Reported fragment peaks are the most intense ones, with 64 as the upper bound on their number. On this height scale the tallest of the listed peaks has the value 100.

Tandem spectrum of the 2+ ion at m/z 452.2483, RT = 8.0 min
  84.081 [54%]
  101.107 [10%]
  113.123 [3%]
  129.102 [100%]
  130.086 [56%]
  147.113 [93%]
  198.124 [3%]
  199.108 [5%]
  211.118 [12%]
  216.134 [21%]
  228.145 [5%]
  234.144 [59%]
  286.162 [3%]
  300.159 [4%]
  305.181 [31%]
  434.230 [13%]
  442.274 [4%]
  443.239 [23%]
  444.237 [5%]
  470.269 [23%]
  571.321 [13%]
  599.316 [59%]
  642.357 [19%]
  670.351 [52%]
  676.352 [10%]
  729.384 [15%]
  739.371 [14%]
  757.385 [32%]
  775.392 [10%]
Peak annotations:
m/z 84.081: imm K-NH3
m/z 101.107: imm K
m/z 129.102: y1-H2O
m/z 130.086: y1-NH3
m/z 147.113: y1
m/z 211.118: b2-NH3
m/z 216.134: y2-H2O
m/z 228.145: b2
m/z 234.144: y2
m/z 300.159: b5 2+
m/z 305.181: y3
m/z 434.230: y4
m/z 442.274: a4
m/z 443.239: precursor-H2O 2+
m/z 470.269: b4
m/z 571.321: a5
m/z 599.316: b5
m/z 642.357: a6
m/z 670.351: b6
m/z 676.352: y6
m/z 729.384: a7
m/z 739.371: b7-H2O
m/z 757.385: b7
Possible peptides:
1. ARLEEASK | 0.99
Theoretical neutral mass: 902.4821 Da; Precursor error: -0.1 ppm; Explained intensity: 96%; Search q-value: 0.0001

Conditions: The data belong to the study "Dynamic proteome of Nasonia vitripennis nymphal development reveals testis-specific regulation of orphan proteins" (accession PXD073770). This sample is of Nasonia vitripennis origin. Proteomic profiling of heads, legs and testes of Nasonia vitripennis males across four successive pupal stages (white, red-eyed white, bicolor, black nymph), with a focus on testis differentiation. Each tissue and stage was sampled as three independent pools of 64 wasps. Cleaved with trypsin. Instrument: Q Exactive HF.